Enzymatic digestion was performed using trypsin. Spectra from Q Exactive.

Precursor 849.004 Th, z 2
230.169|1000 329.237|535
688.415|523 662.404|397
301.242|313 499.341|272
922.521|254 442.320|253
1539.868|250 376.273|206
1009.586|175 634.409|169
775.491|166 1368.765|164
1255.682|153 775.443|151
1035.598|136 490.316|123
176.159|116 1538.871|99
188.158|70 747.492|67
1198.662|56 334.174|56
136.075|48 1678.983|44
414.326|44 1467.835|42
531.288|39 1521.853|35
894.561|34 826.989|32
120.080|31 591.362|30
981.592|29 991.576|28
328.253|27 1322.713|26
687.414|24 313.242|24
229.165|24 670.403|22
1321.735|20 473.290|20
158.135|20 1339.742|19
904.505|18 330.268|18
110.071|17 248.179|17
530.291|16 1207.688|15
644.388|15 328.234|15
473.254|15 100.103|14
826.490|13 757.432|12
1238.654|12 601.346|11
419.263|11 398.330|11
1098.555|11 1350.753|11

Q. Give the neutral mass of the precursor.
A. Neutral mass: 1695.993 Da; formula: (m/z − 1.00728) × 2.

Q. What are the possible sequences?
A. (tmt)-VLGYIFSPTNK(tmt) [very strong]

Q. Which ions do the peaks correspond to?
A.
  376.273 y1
  490.316 y2
  591.362 y3
  688.415 y4
  775.443 y5
  922.521 y6
  1035.598 y7
  1198.662 y8
  1255.682 y9
  1368.765 y10
  329.237 b1
  442.320 b2
  499.341 b3
  662.404 b4
  775.491 b5
  1009.586 b7
  1207.688 b9
  1321.735 b10
  473.290 y2-NH3
  670.403 y4-H2O
  757.432 y5-H2O
  904.505 y6-H2O
  1238.654 y9-NH3
  1350.753 y10-H2O
  644.388 b4-H2O
  991.576 b7-H2O
  301.242 a1
  414.326 a2
  634.409 a4
  747.492 a5
  981.592 a7
  334.174 int(LGY)
  120.080 immonium F
  136.075 immonium Y
  230.169 cleaved tag

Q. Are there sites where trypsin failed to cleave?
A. No.

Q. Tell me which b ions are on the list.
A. b1, b2, b3, b4, b5, b7, b9 and b10.

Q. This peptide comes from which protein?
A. CUB domain-containing protein (NEMVEDRAFT_v1g232647, A7S3L6), residues 33 to 43.